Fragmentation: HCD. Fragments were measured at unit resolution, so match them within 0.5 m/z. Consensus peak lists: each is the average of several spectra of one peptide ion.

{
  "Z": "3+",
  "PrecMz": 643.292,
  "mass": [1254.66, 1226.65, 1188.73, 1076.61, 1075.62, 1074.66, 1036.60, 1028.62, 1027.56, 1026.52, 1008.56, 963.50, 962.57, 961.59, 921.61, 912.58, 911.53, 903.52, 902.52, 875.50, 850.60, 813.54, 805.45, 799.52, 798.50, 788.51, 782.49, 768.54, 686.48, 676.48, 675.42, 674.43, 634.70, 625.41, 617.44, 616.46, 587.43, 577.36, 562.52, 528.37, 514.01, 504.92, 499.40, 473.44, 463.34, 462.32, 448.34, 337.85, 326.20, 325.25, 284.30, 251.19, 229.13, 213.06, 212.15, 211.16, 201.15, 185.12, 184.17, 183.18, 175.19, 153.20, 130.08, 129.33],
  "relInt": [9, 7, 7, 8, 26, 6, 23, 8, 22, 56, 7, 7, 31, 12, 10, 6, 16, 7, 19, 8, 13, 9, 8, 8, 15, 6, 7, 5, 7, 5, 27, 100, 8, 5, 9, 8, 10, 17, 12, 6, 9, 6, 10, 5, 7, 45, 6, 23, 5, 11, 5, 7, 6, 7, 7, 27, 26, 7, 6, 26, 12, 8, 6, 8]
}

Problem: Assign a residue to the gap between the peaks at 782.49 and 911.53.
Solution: The spacing of 129.04 matches glutamate (E), whose residue mass is 129.04.

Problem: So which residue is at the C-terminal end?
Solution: It is arginine (R).

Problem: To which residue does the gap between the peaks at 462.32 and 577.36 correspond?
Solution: Difference 115.04, in line with aspartate (D) (residue mass 115.03).

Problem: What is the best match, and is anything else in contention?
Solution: DLNRPWEDPMPDTGER (confidence 0.99)

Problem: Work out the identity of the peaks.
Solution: 175.19 = y1, 201.15 = a2, 211.16 = b2-H2O, 229.13 = b2, 325.25 = b3-H2O, 337.85 = y6(2+), 462.32 = y4, 463.34 = y4+i, 499.40 = b4, 504.92 = b8-H2O(2+), 514.01 = b8(2+), 562.52 = b9(2+), 577.36 = y5, 674.43 = y6, 675.42 = y6+i, 782.49 = b6, 788.51 = y7-NH3, 805.45 = y7, 850.60 = y14(2+), 902.52 = y8, 903.52 = y8+i, 911.53 = b7, 912.58 = b7+i, 1008.56 = b8-H2O, 1026.52 = b8, 1027.56 = b8+i, 1254.66 = b10